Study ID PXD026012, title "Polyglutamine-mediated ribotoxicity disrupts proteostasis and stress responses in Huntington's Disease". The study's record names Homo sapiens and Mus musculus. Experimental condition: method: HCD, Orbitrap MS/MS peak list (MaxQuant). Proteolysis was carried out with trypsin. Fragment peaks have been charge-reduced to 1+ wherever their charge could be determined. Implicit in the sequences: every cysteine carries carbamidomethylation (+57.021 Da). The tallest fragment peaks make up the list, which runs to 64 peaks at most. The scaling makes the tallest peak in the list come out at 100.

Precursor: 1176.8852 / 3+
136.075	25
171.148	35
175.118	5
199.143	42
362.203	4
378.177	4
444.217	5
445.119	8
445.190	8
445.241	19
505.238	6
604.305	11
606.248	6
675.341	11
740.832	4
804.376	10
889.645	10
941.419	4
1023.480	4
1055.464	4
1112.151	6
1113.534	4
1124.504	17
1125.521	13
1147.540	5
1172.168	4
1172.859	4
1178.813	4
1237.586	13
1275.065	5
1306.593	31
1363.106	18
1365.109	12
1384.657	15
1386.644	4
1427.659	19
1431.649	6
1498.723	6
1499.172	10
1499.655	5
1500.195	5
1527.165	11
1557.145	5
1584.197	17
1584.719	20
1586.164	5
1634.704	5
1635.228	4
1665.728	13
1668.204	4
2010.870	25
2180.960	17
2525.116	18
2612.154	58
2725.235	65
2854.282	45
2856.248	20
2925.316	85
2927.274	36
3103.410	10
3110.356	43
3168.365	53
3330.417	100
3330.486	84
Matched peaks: none made
Candidate: unidentified